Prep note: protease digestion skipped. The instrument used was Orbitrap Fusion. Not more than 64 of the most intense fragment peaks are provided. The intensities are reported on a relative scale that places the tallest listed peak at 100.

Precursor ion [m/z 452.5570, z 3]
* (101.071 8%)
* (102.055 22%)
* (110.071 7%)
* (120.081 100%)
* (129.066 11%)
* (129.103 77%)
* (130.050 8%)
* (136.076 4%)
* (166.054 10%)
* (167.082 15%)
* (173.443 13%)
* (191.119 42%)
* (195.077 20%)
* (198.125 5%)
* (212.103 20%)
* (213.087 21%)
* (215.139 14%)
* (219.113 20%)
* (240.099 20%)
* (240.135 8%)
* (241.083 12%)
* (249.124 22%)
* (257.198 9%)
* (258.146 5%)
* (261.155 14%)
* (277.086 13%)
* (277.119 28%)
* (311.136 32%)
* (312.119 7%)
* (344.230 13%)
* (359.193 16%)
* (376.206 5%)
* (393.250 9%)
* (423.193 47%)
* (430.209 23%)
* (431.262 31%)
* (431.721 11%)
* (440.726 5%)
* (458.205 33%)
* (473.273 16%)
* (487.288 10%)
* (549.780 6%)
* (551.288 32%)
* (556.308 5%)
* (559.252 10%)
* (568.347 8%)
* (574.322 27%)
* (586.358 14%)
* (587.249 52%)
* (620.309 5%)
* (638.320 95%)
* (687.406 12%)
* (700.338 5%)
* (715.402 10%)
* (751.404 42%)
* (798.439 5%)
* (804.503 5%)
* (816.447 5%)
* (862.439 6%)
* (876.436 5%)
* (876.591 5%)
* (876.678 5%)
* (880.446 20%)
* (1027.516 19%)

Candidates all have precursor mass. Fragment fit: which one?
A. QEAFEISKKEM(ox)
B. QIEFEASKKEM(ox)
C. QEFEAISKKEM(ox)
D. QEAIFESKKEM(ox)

Candidate A: QEAFEISKKEM(ox). In terms of matched b and y ions, the counts are 10 for A, 4 for B, 7 for C and 6 for D.

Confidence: firm
Peaks accounted for:
101.071: a_1
102.055: imm E
120.081: imm F
166.054: y_1
191.119: int. AF-CO
219.113: int. AF
240.099: b_2-H2O
240.135: int. KE-H2O
241.083: b_2-NH3
249.124: int. FE-CO
257.198: int. KK
258.146: int. KE
277.086: y_2-H2O
277.119: int. FE
311.136: b_3-H2O
312.119: b_3-NH3
344.230: int. SKK
359.193: y_3-CH4SO
376.206: y_6++
423.193: y_3
431.721: y_7-H2O++
440.726: y_7++
458.205: b_4-H2O
473.273: int. SKKE
487.288: y_4-CH4SO
549.780: y_9++
551.288: y_4
574.322: y_5-CH4SO
587.249: b_5-H2O
620.309: y_5-H2O
638.320: y_5
687.406: y_6-CH4SO
700.338: b_6-H2O
751.404: y_6
816.447: y_7-CH4SO
862.439: y_7-H2O
880.446: y_7
1027.516: y_8